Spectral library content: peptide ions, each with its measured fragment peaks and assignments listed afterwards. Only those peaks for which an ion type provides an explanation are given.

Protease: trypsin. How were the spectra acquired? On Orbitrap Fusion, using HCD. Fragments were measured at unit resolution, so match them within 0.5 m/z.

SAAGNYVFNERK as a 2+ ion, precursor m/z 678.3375
129.17: 100 y1-H2O
130.99: 82 a2
147.14: 61 y1
159.06: 97 b2
230.13: 26 b3
303.29: 23 y2
401.11: 29 b5
432.30: 38 y3
546.22: 61 y4
564.22: 71 b6
565.23: 32 b6 isotope
599.76: 46 y10++
693.25: 97 y5
792.36: 73 y6
955.49: 35 y7
1069.58: 37 y8
1070.62: 27 y8 isotope
1126.55: 43 y9
Probability: 0.99

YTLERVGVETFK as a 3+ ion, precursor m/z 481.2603
129.13: 19 y1-H2O
136.04: 100 Imm-Y
147.11: 28 y1
237.09: 24 a2
265.09: 7 b2
294.19: 12 y2
395.17: 8 y3
532.96: 16 y9++
589.54: 76 y10++
630.99: 7 y11-H2O++
639.98: 69 y11++
Probability: 0.99

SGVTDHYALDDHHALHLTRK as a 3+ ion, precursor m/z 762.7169
129.06: 21 y1-H2O
244.09: 15 b3
488.39: 58 y8++
517.30: 20 y4
556.92: 96 y9++
569.26: 13 a6
597.19: 33 b6
609.78: 24 y15+++
614.33: 29 y10++
654.43: 37 y5
681.82: 36 y17+++
756.82: 100 p-H2O+++
760.35: 48 b14++ or b7
816.82: 24 b15++
831.36: 16 b8
836.49: 13 y14-H2O++
838.48: 73 y7
839.50: 20 y7 isotope
845.55: 55 y14++
914.07: 36 y15++
944.37: 10 b9
971.66: 30 y16++
975.48: 23 y8
1013.18: 14 y17-H2O++
1022.18: 40 y17++
1059.38: 18 b10
1174.43: 54 b11
1175.45: 18 b11 isotope
1311.46: 25 b12
1312.50: 12 b12 isotope
Probability: 0.99

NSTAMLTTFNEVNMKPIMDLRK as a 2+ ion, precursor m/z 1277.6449
202.05: 8 b2
285.11: 11 b3-H2O or y2-H2O
356.10: 18 b4-H2O
374.19: 19 b4
416.21: 54 y3
417.14: 14 y3 isotope
505.17: 16 b5
531.21: 12 y4
600.30: 10 b6-H2O
618.28: 9 b6
854.46: 8 y7-H2O
872.39: 100 y7
873.33: 26 y7 isotope
969.12: 12 y16++
1000.58: 17 y8
1091.28: 12 y18++
1131.61: 10 y9
1245.67: 24 y10
1268.81: 45 p-H2O++
1344.66: 12 y11
1345.66: 8 y11 isotope
1473.64: 9 y12
1587.67: 14 y13
1734.86: 9 y14
1835.83: 10 y15
1937.07: 13 y16
1938.03: 11 y16 isotope
Probability: 0.99